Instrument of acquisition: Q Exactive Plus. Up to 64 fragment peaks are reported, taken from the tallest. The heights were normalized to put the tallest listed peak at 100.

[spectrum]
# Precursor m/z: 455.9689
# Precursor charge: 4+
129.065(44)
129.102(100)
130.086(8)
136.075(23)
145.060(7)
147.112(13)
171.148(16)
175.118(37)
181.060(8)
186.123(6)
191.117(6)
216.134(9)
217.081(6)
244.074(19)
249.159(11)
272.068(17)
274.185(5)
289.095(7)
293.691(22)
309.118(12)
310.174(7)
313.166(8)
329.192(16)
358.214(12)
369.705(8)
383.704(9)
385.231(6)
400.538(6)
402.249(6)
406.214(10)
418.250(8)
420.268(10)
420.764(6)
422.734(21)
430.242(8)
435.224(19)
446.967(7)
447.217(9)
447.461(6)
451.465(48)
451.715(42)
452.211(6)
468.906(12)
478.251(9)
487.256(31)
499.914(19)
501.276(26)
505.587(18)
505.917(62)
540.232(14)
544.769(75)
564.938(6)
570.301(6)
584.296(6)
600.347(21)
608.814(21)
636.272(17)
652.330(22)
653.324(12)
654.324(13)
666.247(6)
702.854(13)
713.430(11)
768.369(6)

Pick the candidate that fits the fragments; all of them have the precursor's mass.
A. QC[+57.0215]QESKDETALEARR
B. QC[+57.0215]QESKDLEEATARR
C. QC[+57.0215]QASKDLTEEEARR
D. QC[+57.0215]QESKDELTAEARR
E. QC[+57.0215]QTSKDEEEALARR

Result: E, QC[+57.0215]QTSKDEEEALARR.

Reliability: 0.99
Peak annotations:
- y1, 175.118
- y5^2+, 293.691
- y6^2+, 358.214
- y7^2+, 422.734
- y8^2+, 487.256
- y9^2+, 544.769
- y10^2+, 608.814
- y10^3+, 406.214
- y11^2+, 652.330
- y11^3+, 435.224
- y12^2+, 702.854
- y12^3+, 468.906
- y14^3+, 564.938
- b2, 289.095
- y3-17, 385.231
- y8-18^2+, 478.251
- b2-17, 272.068
- precursor-18^4+, 451.465
- precursor-17^4+, 451.715
- int SK, 216.134